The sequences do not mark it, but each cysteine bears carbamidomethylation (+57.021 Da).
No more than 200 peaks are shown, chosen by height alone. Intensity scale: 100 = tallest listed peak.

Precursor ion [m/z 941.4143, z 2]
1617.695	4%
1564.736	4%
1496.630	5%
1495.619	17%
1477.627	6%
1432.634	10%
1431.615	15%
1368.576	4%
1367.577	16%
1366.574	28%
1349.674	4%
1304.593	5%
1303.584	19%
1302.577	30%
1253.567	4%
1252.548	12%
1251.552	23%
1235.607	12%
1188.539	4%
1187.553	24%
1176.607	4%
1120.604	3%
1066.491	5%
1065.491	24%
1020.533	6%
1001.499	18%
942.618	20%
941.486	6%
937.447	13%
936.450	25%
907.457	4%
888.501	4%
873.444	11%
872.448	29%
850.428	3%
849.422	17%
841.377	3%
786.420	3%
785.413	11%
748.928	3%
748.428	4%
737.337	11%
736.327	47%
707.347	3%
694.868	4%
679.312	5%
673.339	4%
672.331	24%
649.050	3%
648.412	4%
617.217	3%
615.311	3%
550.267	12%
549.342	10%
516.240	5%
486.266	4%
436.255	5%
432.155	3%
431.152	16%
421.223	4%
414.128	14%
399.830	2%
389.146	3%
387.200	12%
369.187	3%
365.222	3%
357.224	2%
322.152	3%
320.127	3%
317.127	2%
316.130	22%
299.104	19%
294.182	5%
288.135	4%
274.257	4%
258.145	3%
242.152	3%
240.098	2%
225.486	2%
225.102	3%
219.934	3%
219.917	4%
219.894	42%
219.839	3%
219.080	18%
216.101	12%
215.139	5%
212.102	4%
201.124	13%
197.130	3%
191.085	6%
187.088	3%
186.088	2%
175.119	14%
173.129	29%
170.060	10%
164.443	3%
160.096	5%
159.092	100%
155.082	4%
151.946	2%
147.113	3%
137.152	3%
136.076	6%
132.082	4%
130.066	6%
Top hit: SIWEDGEESLGEEVM[Oxidation]R (confidence 0.99)
Mods: oxidation on M15
Error: +2.2 ppm
Intensity explained: 65%
Bond coverage: 13 of 15
Fragment ions:
159.092  Imm-W
160.096  Imm-W iso1
173.129  a2
175.119  y1
201.124  b2
258.145  int(SLG)
288.135  int(WE-CO)
316.130  int(WE)
322.152  y2
357.224  y3-CH4SO
369.187  b3-H2O
387.200  b3
421.223  y3
486.266  y4-CH4SO
516.240  b4
550.267  y4
615.311  y5-CH4SO
672.331  y6-CH4SO
673.339  y6-CH4SO iso1
679.312  y5
736.327  y6
737.337  y6 iso1
785.413  y7-CH4SO
786.420  y7-CH4SO iso1
849.422  y7
850.428  y7 iso1
872.448  y8-CH4SO
873.444  y8-CH4SO iso1
936.450  y8
937.447  y8 iso1
1065.491  y9
1066.491  y9 iso1
1187.553  y11-CH4SO
1251.552  y11
1252.548  y11 iso1
1302.577  y12-CH4SO
1303.584  y12-CH4SO iso1
1304.593  y12-CH4SO iso2
1366.574  y12
1367.577  y12 iso1
1368.576  y12 iso2
1431.615  y13-CH4SO
1477.627  y13-H2O
1495.619  y13
1496.630  y13 iso1
1617.695  y14-CH4SO

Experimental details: Taxonomy: Drosophila melanogaster. Sample conditions: material: flight muscle. Enzyme used for proteolysis: trypsin. Acquired on Q Exactive HF with HCD.